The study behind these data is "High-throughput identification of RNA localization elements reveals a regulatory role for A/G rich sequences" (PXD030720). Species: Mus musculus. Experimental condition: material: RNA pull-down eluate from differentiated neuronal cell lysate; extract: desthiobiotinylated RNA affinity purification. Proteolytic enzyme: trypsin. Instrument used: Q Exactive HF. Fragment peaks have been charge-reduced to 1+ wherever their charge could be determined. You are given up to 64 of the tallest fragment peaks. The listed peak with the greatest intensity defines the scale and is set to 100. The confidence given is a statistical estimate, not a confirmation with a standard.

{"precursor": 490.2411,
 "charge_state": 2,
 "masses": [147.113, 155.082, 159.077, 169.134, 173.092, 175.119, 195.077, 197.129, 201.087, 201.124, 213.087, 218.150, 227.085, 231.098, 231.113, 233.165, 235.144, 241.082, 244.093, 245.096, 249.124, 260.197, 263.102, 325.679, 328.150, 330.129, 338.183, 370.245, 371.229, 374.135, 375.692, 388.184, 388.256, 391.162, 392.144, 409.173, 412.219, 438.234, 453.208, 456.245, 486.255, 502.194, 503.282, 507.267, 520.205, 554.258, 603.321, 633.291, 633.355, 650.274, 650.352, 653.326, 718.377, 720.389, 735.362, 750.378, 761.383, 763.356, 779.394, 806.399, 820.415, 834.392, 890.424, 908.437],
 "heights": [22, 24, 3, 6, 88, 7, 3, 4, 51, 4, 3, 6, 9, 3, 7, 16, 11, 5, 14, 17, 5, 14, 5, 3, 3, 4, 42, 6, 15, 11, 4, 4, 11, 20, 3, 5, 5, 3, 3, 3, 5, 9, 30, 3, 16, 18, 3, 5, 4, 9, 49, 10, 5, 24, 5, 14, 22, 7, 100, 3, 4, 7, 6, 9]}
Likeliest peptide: AEEFDQIK
Probability: 0.99
Runners-up: none found
Mods: none; Calculated mass: 978.4658 Da; Precursor error: +1.9 ppm; Share of listed intensity explained: 60%; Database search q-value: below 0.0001; Protein: Activating signal cointegrator 1 complex subunit 3 (Ascc3, E9PZJ8); Position in protein: 1019-1026; Protein's organism: Mus musculus
Fragment assignments: 779.394 y6, 173.092 a2, 201.087 b2, 650.352 y5, 503.282 y4, 147.113 y1, 761.383 y6-H2O, 391.162 internal-FDQ, 520.205 internal-EFDQ, 371.229 y3-NH3, 244.093 internal-DQ, 260.197 y2, 374.135 internal-EFD-H2O, 388.256 y3, 908.437 y7, 370.245 y3-H2O, 890.424 y7-H2O, 263.102 internal-FD, 486.255 y4-NH3, 330.129 b3, 325.679 y5++, 392.144 internal-EFD